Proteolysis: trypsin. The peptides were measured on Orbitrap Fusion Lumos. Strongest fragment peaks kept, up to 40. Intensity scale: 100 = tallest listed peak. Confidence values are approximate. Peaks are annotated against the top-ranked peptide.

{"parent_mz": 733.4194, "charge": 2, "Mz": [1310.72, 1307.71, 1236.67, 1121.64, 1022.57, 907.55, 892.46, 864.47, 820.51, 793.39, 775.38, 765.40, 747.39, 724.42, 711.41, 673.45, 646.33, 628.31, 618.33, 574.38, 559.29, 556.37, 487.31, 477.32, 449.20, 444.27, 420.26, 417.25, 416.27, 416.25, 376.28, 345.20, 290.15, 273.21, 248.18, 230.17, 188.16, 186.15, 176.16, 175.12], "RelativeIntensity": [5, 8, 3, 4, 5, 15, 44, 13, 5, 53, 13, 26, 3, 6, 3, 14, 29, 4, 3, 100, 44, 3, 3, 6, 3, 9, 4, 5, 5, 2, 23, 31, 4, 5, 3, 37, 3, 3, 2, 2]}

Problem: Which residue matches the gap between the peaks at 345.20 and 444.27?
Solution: The difference is 99.07, which corresponds to valine (V), residue mass 99.07.

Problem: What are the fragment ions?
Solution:
y1+ +K(tmt): 376.28
y2+ +T: 477.32
y3+ +P: 574.38
y4+ +V: 673.45
y5+ +F: 820.51
y6+ +S: 907.55
y7+ +D: 1022.57
y8+ +V: 1121.64
b1+ +(tmt)-D: 345.20
b2+ +V: 444.27
b3+ +D: 559.29
b4+ +S: 646.33
b5+ +F: 793.39
b6+ +V: 892.46
y3-H2O+: 556.37
b4-H2O+: 628.31
b5-H2O+: 775.38
a2+: 416.27
a4+: 618.33
a5+: 765.40
a6+: 864.47
prec-H2O++: 724.42
internal VDSF: 449.20
whole tag: 230.17

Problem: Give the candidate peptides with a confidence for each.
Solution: (tmt)-DVDSFVPTK(tmt)
Certainty: very strong, 99%

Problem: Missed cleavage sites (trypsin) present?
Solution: None.

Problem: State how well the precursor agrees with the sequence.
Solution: Since the calculated m/z is 733.4188, the error works out to +0.9 ppm.

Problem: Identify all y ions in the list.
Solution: y1, y2, y3, y4, y5, y6, y7 and y8.